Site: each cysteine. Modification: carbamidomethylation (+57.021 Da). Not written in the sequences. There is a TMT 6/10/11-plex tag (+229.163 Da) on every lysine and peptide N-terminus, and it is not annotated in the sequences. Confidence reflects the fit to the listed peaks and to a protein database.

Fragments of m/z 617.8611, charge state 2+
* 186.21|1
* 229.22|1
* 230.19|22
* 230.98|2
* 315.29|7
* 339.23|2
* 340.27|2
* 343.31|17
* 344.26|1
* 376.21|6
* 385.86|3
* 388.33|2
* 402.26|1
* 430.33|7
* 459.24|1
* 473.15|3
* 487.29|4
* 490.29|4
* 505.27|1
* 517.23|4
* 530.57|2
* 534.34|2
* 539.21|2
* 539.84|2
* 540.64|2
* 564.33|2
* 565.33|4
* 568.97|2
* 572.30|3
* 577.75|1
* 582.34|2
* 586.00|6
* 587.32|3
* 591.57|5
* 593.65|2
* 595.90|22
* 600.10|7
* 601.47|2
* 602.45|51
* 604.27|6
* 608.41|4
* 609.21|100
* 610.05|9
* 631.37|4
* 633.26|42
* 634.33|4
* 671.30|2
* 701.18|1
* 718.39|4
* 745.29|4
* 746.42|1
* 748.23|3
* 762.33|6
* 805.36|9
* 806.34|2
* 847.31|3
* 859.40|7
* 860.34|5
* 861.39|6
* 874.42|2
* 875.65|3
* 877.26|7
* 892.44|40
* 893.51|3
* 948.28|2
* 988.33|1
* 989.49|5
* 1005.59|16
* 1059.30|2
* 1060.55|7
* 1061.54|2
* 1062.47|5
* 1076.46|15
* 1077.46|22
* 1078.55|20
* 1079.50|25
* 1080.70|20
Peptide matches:
- LSSNNNK (0.99)
Theoretical neutral mass: 1233.7083 Da | Cleavages seen: 6 of 6 | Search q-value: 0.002 | Source protein: GB1/RHD3-type G domain-containing protein (Atl2, Q8BYP9) | Position in protein: 404-410 | Protein's organism: Mus musculus | Precursor neutral mass: 1233.708 Da
Matched peaks: 376.21 -> y1; 490.29 -> y2; 604.27 -> y3; 718.39 -> y4; 805.36 -> y5; 892.44 -> y6; 343.31 -> b1; 430.33 -> b2; 517.23 -> b3; 631.37 -> b4; 745.29 -> b5; 859.40 -> b6; 473.15 -> y2-NH3; 587.32 -> y3-NH3; 874.42 -> y6-H2O; 315.29 -> a1; 609.21 -> p-H2O^2; 746.42 -> b5 iso1; 806.34 -> y5 iso1; 860.34 -> b6 iso1; 893.51 -> y6 iso1

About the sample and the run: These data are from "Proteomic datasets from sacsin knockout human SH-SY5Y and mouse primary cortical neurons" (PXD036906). Species of origin: Mus musculus. The sample was digested using trypsin. The fragments were produced by CID. Expect fragment mass errors of up to 0.5 m/z.